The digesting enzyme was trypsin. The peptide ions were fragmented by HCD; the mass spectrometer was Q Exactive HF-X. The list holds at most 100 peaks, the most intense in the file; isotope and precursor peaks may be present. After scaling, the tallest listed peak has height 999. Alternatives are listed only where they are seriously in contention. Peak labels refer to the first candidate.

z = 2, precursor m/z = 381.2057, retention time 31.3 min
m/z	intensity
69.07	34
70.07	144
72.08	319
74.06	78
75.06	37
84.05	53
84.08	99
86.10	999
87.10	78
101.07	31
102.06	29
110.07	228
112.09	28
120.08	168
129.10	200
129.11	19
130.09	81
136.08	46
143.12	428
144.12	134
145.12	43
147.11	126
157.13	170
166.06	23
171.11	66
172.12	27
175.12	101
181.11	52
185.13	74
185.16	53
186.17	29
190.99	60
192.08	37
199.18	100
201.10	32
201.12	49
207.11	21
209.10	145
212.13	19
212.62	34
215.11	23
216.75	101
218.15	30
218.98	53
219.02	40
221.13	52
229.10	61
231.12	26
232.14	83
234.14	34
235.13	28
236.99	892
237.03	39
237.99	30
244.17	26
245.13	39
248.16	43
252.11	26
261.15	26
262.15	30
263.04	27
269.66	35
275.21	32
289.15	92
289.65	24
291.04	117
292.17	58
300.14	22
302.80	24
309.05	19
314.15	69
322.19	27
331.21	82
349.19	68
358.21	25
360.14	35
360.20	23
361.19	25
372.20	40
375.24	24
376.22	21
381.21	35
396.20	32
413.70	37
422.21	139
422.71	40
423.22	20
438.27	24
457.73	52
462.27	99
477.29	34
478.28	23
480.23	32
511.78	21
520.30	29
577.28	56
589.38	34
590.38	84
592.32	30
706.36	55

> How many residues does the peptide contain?
A total of 7 residues.

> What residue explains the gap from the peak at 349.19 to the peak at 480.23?
The gap amounts to 131.04; the matching residue is methionine (M) at residue mass 131.04.

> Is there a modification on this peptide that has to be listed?
No reportable modification.

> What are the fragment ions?
y(1)+ +K	147.11
y(2)+ +A	218.15
y(3)+ +M	349.19
y(4)+ +M	480.23
y(5)+ +P	577.28
y(5)++	289.15
b(2)+ +IA	185.13
y(1)-H2O+	129.10
y(1)-NH3+	130.09
y(2)-NH3+	201.12
a(2)+	157.13
precursor-H2O++	372.20
internal APM	300.14
internal PMM	360.14
imm(P)	70.07
imm(K-NH3)	84.08
imm(L/I)	86.10
imm(L/I) 13C	87.10
y(5)++ 13C	289.65

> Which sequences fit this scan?
IAPMMAK [98%]